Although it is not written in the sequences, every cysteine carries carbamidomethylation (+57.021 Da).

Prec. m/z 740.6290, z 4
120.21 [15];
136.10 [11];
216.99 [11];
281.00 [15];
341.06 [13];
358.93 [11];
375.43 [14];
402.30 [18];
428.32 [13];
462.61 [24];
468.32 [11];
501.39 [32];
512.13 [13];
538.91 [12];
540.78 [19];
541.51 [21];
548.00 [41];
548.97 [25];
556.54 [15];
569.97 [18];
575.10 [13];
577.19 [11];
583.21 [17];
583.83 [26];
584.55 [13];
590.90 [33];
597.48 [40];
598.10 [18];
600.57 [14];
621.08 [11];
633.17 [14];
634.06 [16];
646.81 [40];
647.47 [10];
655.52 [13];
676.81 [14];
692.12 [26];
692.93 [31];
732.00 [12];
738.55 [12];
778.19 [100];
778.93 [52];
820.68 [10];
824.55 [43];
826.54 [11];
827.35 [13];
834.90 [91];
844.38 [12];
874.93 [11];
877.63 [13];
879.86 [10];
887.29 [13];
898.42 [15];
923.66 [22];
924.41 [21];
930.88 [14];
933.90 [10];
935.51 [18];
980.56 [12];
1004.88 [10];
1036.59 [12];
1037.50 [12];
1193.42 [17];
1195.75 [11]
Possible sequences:
* IGPFCHIGPDVVLGDGCELVSHVVVAGR	99%
Elemental formula: C130H207N37O38S2 | Calculated monoisotopic mass: 2958.4844 Da | Precursor mass error: +0.8 ppm | Intensity explained: 42% | Cleavages seen: 14 of 27 | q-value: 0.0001 | Protein: Acyl-[acyl-carrier-protein]--UDP-N-acetylglucosamine O-acyltransferase (lpxA, A0A2N9AIM4) | Position in protein: 23-50 | Taxon: Methylorubrum extorquens | Precursor neutral mass: 2958.487 Da | Order not shown by the fragments: I1-G2, P3-C5, H6-D10, G16-E18, S21-H22, V25-R28
Fragment ions: y4 = 402.30, y5 = 501.39, y6 = 600.57, y8 = 824.55, y9 = 923.66, y10 = 1036.59, y13++ = 692.12, y15++ = 778.19, y16++ = 834.90, y18++ = 933.90, y23++ = 1193.42, y26+++ = 930.88, b10++ = 548.00, b11++ = 597.48, b12++ = 646.81, b14++ = 732.00, Imm-F = 120.21

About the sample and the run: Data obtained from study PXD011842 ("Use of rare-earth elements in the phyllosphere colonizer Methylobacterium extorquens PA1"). Sample source (organism): Methylorubrum extorquens PA1. The sample: strain: PA1; material: bacterial cells. Protein digestion was performed with trypsin. Recorded with HCD fragmentation (instrument: Orbitrap Fusion). Fragments were measured at unit resolution, so match them within 0.5 m/z.